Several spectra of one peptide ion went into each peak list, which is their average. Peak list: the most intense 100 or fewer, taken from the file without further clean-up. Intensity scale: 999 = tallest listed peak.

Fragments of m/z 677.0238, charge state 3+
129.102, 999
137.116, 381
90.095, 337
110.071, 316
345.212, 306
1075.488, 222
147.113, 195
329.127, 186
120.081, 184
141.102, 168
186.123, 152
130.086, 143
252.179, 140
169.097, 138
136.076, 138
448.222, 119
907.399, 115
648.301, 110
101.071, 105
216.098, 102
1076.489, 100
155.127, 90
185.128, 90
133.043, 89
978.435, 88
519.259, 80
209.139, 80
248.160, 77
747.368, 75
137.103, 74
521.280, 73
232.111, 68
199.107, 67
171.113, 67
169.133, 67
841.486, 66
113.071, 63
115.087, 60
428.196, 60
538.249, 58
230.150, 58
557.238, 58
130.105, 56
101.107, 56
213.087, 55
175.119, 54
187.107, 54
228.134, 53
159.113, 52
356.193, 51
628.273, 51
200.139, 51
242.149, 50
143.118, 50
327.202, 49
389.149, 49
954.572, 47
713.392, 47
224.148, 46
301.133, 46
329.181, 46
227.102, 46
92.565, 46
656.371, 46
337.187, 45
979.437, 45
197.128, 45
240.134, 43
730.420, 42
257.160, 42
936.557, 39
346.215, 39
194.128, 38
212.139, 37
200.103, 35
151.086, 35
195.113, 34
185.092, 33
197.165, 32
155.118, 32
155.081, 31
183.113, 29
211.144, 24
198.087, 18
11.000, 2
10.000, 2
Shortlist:
1. KTNLQAGKLPAC[+57.0215]VEACPTK (0.99)
Modifications: carbamidomethylation on C12
Elemental formula: C86H149N25O27S2
Bond coverage: 14 of 18
From protein: Protein NrfC (nrfC, P0AAK7)
Residues: 157-175
Interpreted peaks: 147.113 y1, 248.160 y2, 345.212 y3, 448.222 y4, 519.259 y5, 648.301 y6, 747.368 y7, 907.399 y8, 978.435 y9, 1075.488 y10, 538.249 y10²⁺, 230.150 b2, 656.371 b6, 713.392 b7, 841.486 b8, 954.572 b9, 129.102 y1-H2O, 130.086 y1-NH3, 327.202 y3-H2O, 212.139 b2-H2O, 936.557 b9-H2O, 101.107 a1, 257.160 internal AGK, 329.127 internal PAC[+57.0215], 329.181 internal TNL, 356.193 internal NLQ, 389.149 internal C[+57.0215]VE, 428.196 internal PAC[+57.0215]V, 557.238 internal PAC[+57.0215]VE, 628.273 internal PAC[+57.0215]VEA, 101.071 immonium Q, 133.043 immonium C(cam), 130.105 y1-H2O 13C, 346.215 y3 13C, 979.437 y9 13C, 1076.489 y10 13C

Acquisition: The sample was taken from Escherichia coli. Fragmentation was done with HCD.